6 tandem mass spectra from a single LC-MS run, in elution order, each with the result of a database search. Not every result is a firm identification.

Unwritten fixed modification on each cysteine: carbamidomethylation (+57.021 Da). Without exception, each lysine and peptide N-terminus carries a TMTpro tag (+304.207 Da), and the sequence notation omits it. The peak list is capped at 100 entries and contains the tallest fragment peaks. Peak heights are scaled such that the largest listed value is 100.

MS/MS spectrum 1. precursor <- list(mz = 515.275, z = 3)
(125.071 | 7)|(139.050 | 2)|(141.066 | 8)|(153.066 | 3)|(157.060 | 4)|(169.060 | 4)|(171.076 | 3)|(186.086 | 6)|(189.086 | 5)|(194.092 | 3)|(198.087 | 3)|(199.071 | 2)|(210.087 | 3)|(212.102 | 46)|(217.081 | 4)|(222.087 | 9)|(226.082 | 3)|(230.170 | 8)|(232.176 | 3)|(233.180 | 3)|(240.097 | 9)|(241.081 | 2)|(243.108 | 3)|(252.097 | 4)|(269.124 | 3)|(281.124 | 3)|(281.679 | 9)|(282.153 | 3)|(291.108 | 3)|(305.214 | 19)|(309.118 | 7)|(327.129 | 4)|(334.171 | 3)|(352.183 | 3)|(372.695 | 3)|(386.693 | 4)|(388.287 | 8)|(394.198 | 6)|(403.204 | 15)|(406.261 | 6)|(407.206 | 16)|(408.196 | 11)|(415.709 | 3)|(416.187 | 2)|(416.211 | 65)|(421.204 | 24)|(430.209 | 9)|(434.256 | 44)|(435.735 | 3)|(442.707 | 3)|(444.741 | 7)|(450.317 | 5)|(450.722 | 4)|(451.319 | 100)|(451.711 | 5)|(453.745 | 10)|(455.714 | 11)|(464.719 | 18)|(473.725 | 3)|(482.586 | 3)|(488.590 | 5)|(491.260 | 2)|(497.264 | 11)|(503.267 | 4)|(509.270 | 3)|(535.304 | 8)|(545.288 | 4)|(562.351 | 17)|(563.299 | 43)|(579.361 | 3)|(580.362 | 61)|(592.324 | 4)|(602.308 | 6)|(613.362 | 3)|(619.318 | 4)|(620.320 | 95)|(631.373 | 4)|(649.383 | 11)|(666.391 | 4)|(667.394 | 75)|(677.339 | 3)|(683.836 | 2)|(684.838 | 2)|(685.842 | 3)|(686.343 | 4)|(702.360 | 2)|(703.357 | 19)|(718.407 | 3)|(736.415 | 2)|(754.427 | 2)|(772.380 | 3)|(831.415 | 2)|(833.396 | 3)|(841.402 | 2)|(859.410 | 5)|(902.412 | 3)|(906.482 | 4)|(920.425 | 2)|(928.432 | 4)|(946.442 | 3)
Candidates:
  EEGT[-18.0106]SSSEK [medium]
  EEGTS[-18.0106]SSEK [very low]
Too few site-determining ions to place the modification firmly.
Ion assignments for the first candidate: 141.066 [internal GT[-18.0106]], 153.066 [internal T[-18.0106]S-H2O], 171.076 [internal T[-18.0106]S], 189.086 [internal SE-CO], 199.071 [internal SE-H2O], 217.081 [internal SE], 281.679 [y2-H2O 2+], 305.214 [cleaved tag], 406.261 [a1], 434.256 [b1], 451.319 [y1], 453.745 [y6-H2O 2+], 491.260 [y7 2+], 509.270 [p-H2O 3+], 535.304 [a2], 545.288 [b2-H2O], 562.351 [y2-H2O], 563.299 [b2], 580.362 [y2], 592.324 [a3], 602.308 [b3-H2O], 620.320 [b3], 649.383 [y3-H2O], 667.394 [y3], 703.357 [b4], 736.415 [y4-H2O], 754.427 [y4], 772.380 [b5-H2O], 859.410 [b6-H2O], 906.482 [y6-H2O], 946.442 [b7-H2O]

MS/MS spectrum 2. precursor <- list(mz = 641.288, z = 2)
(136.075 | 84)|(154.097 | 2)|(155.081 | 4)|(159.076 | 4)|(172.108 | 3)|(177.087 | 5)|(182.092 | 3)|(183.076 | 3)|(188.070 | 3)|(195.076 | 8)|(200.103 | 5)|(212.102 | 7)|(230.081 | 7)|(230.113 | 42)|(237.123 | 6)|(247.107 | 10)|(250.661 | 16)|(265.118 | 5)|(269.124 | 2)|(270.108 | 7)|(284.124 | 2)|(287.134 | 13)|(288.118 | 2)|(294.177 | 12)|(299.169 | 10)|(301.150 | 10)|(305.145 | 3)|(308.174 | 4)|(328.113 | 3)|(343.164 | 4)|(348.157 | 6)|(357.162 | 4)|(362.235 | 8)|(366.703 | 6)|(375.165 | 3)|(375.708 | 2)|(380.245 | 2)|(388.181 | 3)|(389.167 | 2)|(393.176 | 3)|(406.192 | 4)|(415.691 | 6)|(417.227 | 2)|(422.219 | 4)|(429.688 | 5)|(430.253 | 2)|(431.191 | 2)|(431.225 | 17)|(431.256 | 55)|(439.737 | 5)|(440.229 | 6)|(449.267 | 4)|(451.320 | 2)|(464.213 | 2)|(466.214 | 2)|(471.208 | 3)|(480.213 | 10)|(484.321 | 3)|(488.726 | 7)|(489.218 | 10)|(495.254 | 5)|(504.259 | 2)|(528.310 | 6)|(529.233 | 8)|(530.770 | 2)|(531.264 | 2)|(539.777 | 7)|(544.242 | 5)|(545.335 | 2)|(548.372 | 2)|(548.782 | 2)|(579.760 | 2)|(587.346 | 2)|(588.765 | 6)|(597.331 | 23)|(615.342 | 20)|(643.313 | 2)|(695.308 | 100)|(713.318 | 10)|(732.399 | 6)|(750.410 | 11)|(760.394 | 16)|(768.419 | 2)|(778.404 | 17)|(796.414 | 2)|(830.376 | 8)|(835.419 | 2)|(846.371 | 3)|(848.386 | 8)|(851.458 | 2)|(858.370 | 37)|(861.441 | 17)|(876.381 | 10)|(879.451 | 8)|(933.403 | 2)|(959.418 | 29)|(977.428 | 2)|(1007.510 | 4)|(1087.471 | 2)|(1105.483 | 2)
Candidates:
  GS[+79.9663]PSYTQAS [high]
Ion assignments: 136.075 [immonium Y], 159.076 [y2-H2O], 172.108 [internal QA-CO], 177.087 [y2], 200.103 [internal QA], 212.102 [internal TQ-H2O], 230.113 [internal TQ], 237.123 [internal YT-CO], 247.107 [internal YT-H2O], 265.118 [internal YT], 287.134 [y3-H2O], 288.118 [y3-NH3], 301.150 [internal TQA], 305.145 [y3], 348.157 [internal PSY], 362.235 [b1], 375.165 [internal YTQ-H2O], 388.181 [y4-H2O], 389.167 [y4-NH3], 393.176 [internal YTQ], 406.192 [y4], 431.256 [b2-H3PO4], 464.213 [internal YTQA], 528.310 [b3-H3PO4], 529.233 [b2], 615.342 [b4-H3PO4], 695.308 [b4-H2O], 713.318 [b4], 778.404 [b5-H3PO4], 848.386 [a5], 858.370 [b5-H2O], 876.381 [b5], 879.451 [b6-H3PO4], 959.418 [b6-H2O], 977.428 [b6], 1007.510 [b7-H3PO4], 1087.471 [b7-H2O], 1105.483 [b7]

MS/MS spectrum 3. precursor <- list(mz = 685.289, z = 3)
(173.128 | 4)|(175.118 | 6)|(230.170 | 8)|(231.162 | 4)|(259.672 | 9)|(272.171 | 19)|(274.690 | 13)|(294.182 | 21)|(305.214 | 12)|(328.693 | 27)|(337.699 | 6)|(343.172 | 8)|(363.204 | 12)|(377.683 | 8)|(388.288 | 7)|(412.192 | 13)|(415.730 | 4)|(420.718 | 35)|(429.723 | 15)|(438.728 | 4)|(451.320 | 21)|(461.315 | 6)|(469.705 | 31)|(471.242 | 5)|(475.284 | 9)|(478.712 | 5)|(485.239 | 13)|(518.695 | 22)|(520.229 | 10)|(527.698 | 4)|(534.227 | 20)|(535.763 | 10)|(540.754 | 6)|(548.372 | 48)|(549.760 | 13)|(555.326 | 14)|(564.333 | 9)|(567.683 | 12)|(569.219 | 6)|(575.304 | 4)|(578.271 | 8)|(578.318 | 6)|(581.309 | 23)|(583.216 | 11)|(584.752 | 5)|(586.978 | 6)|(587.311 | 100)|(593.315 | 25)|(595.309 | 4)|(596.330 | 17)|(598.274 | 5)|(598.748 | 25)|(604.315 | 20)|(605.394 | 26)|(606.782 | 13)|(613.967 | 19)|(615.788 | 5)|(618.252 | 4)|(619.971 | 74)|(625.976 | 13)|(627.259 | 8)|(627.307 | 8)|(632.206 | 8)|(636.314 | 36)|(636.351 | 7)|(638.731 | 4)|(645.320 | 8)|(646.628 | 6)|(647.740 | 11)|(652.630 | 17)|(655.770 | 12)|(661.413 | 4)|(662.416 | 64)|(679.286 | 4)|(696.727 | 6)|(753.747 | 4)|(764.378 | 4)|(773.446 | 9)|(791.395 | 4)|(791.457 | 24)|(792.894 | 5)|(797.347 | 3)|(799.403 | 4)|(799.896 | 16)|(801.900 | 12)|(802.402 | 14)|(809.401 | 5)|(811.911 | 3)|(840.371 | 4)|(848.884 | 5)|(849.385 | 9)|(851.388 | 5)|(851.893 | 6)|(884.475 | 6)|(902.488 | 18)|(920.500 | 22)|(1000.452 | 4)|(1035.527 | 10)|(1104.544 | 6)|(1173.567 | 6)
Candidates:
  RGS[+79.9663]S[+79.9663]S[+79.9663]DEEGGPK [high]
Ion assignments: 231.162 [b1 2+], 259.672 [b2 2+], 274.690 [y2 2+], 294.182 [b3-H3PO4 2+], 305.214 [cleaved tag], 343.172 [b3 2+], 377.683 [b4-H3PO4 2+], 451.320 [y1], 461.315 [b1], 518.695 [b6-H3PO4 2+], 548.372 [y2], 567.683 [b6 2+], 583.216 [b7-H3PO4 2+], 605.394 [y3], 632.206 [b7 2+], 647.740 [b8-H3PO4 2+], 652.630 [p-H3PO4 3+], 662.416 [y4], 679.286 [p-H2O 3+], 696.727 [b8 2+], 753.747 [b10 2+], 773.446 [y5-H2O], 791.457 [y5], 902.488 [y6-H2O], 920.500 [y6], 1035.527 [y7], 1104.544 [y8-H3PO4]

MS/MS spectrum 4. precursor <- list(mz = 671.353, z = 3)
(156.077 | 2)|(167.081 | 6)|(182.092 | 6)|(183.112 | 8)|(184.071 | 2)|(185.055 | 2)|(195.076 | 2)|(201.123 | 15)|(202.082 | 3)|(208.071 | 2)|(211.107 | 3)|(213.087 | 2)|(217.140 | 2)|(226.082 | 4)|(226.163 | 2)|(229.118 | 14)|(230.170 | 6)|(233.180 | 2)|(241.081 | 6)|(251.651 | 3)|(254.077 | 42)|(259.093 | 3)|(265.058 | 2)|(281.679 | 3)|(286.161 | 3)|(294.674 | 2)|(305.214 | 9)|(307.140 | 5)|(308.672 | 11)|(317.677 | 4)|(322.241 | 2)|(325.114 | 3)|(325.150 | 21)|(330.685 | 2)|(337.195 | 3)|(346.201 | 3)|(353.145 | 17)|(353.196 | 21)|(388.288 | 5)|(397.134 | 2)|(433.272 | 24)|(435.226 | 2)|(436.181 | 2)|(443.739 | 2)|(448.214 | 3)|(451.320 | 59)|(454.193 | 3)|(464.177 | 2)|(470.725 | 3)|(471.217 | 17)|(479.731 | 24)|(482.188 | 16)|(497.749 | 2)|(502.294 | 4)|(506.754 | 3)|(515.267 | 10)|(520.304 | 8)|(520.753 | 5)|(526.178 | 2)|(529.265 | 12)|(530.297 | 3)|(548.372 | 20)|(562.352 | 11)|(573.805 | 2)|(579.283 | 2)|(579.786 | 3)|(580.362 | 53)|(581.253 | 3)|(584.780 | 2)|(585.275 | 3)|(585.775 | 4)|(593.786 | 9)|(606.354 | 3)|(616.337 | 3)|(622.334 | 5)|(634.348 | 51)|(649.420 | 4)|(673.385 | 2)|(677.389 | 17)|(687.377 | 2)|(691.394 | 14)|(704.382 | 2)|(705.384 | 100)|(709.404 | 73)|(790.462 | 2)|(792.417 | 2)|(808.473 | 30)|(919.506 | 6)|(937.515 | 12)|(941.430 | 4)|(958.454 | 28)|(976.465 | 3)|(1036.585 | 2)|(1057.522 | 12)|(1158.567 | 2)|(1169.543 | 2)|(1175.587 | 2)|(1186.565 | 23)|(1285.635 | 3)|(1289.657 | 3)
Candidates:
  QSNASS[-18.0106]DVEVEEK [medium]
Ion assignments: 184.071 [internal SN-H2O], 185.055 [internal S[-18.0106]D], 201.123 [internal VE-CO], 202.082 [internal SN], 211.107 [internal VE-H2O], 226.163 [y1 2+], 229.118 [internal VE], 241.081 [internal EE-H2O], 259.093 [internal EE], 281.679 [y2-H2O 2+], 305.214 [cleaved tag], 346.201 [y3-H2O 2+], 433.272 [b1], 451.320 [y1], 502.294 [b2-H2O], 520.304 [b2], 562.352 [y2-H2O], 580.362 [y2], 606.354 [a3], 616.337 [b3-H2O], 634.348 [b3], 677.389 [a4], 687.377 [b4-H2O], 691.394 [y3-H2O], 705.384 [b4], 709.404 [y3], 790.462 [y4-H2O], 792.417 [b5], 808.473 [y4], 919.506 [y5-H2O], 937.515 [y5], 958.454 [b7-H2O], 976.465 [b7], 1036.585 [y6], 1057.522 [b8-H2O], 1186.565 [b9-H2O], 1285.635 [b10-H2O], 1289.657 [y9-H2O]

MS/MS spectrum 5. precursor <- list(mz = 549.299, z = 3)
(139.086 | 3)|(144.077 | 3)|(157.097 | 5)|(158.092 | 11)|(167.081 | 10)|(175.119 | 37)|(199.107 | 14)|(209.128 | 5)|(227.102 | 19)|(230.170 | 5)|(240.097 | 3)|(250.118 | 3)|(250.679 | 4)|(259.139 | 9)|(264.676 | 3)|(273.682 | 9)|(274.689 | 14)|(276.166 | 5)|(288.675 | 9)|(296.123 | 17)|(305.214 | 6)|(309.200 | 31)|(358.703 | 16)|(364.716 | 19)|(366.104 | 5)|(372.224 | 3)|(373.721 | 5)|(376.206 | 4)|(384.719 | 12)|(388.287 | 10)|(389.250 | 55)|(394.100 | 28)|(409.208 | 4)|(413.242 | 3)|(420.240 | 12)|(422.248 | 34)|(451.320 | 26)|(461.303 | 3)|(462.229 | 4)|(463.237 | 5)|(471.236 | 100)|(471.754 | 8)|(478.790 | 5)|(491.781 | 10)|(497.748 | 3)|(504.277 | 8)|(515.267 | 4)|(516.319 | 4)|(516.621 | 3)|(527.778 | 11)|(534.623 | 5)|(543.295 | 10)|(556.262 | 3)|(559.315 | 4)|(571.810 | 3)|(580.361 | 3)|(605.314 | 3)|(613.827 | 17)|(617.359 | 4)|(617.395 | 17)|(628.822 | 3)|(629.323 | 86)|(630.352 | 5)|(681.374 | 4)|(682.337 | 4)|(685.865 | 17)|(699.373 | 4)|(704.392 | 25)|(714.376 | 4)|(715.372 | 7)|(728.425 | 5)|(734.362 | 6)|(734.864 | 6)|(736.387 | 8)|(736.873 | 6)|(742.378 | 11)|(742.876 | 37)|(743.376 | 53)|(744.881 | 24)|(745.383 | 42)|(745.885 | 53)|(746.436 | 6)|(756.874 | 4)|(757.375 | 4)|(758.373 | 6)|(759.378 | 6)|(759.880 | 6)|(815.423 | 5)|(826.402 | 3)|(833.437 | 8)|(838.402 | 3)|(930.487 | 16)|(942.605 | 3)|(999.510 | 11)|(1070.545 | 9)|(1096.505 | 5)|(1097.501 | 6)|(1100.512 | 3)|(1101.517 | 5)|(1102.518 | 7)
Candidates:
  DRAS[-18.0106]PESLDLTR [fairly high]
Ion assignments: 158.092 [y1-NH3], 175.119 [y1], 259.139 [y2-NH3], 276.166 [y2], 288.675 [b2 2+], 296.123 [internal S[-18.0106]PE], 305.214 [cleaved tag], 358.703 [b4 2+], 372.224 [y3-NH3], 389.250 [y3], 420.240 [b1], 463.237 [b6-NH3 2+], 471.754 [b6 2+], 504.277 [y4], 515.267 [b7 2+], 543.295 [p-H2O 3+], 559.315 [b2-NH3], 571.810 [b8 2+], 605.314 [y11-NH3 2+], 613.827 [y11 2+], 617.359 [y5], 629.323 [b9 2+], 630.352 [b3-NH3], 685.865 [b10 2+], 699.373 [b4-NH3], 704.392 [y6], 736.387 [b11 2+], 815.423 [y7-H2O], 833.437 [y7], 930.487 [y8], 999.510 [y9], 1070.545 [y10]

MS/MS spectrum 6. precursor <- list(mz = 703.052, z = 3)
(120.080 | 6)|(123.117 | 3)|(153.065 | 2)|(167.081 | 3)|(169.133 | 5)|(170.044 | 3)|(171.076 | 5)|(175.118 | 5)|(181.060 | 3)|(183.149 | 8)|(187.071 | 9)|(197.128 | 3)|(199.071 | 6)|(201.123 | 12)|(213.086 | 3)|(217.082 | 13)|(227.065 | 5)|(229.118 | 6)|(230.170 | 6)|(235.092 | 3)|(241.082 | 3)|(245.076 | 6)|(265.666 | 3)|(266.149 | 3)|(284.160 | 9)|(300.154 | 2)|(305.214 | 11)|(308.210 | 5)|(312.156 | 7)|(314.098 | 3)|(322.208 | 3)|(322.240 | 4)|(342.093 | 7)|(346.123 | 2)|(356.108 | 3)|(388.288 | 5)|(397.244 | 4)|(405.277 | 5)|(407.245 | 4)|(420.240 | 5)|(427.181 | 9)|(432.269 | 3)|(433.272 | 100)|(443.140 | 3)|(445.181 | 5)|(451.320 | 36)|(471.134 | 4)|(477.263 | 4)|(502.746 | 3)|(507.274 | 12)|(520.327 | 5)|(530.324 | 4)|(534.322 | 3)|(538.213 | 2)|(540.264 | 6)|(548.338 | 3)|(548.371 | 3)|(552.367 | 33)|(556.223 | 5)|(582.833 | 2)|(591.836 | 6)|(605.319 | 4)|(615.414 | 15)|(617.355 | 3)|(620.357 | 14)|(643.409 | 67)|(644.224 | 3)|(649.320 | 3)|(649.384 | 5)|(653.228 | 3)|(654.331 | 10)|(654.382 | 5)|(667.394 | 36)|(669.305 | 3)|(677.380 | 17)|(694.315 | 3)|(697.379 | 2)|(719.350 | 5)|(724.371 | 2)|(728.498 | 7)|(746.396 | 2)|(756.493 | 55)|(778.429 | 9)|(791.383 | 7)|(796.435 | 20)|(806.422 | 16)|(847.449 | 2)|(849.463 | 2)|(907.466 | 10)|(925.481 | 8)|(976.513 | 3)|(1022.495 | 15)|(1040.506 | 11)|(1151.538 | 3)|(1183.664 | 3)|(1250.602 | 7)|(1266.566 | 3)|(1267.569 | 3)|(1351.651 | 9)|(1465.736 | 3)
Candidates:
  QPLLLS[-18.0106]EDEEDTK [medium]
  QPLLLSE[-18.0106]DEEDTK [very low]
Too few site-determining ions to place the modification firmly.
Ion assignments for the first candidate: 171.076 [internal S[-18.0106]E-CO], 181.060 [internal S[-18.0106]E-H2O], 199.071 [internal S[-18.0106]E], 217.082 [internal DT], 227.065 [internal ED-H2O], 245.076 [internal ED], 305.214 [cleaved tag], 312.156 [internal LS[-18.0106]E], 314.098 [internal S[-18.0106]ED], 346.123 [internal EDT], 405.277 [a1], 427.181 [internal LS[-18.0106]ED], 433.272 [b1], 443.140 [internal S[-18.0106]EDE], 451.320 [y1], 530.324 [b2], 552.367 [y2], 615.414 [a3], 643.409 [b3], 649.384 [y3-H2O], 667.394 [y3], 697.379 [p-NH3 3+], 728.498 [a4], 756.493 [b4], 778.429 [y4-H2O], 796.435 [y4], 907.466 [y5-H2O], 925.481 [y5], 1022.495 [y6-H2O], 1040.506 [y6], 1151.538 [y7-H2O], 1351.651 [y9]

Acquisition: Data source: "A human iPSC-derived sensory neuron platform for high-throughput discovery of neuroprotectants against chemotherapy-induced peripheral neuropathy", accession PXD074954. The sample was sourced from Homo sapiens. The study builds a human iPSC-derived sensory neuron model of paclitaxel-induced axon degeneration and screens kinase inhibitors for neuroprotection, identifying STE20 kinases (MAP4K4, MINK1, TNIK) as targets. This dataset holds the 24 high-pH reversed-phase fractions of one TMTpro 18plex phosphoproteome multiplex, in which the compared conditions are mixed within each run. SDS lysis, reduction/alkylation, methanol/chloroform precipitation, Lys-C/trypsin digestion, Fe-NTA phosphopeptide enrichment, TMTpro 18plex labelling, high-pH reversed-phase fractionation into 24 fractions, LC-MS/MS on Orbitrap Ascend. Experimental condition: run type: fraction series; extract: Fe-NTA phosphopeptide enrichment; fraction: 7. The digesting enzyme was trypsin. Mass spectrometer Orbitrap Ascend, fragmentation HCD.